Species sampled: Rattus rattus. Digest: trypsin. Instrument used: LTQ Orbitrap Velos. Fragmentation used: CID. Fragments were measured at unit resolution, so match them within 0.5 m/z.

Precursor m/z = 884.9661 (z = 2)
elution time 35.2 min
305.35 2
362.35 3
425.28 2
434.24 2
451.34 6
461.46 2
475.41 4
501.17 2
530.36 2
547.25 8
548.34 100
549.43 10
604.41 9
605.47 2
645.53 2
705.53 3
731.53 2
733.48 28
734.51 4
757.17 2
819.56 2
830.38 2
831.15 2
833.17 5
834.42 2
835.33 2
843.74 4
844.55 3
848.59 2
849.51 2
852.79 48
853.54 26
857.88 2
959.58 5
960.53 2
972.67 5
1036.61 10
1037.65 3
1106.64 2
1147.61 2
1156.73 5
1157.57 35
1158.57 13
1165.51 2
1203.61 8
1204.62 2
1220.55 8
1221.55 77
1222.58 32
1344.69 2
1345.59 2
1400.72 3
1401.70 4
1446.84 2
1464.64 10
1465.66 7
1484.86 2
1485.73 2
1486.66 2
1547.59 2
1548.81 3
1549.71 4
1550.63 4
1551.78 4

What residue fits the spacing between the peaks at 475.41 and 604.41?
The interval measures 129.00 and matches glutamate (E), residue mass 129.04.

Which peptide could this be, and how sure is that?
[+304.2054]-GLEEPEM[+15.9949]DPK[+304.2054]
ID confidence: very strong

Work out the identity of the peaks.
{"b1": 362.35, "y1": 451.34, "b2": 475.41, "y2-H2O": 530.36, "y2": 548.34, "y2 13C": 549.43, "b3": 604.41, "b3 13C": 605.47, "a4": 705.53, "b4": 733.48, "b4 13C": 734.51, "b5": 830.38, "b6": 959.58, "b6 13C": 960.53, "y6": 1036.61, "y6 13C": 1037.65, "b7": 1106.64, "y7-H2O": 1147.61, "y7": 1165.51, "b8-H2O": 1203.61, "b8": 1221.55, "b8 13C": 1222.58}

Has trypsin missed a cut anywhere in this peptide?
No, none.

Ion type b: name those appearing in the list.
b1, b2, b3, b4, b5, b6, b7 and b8.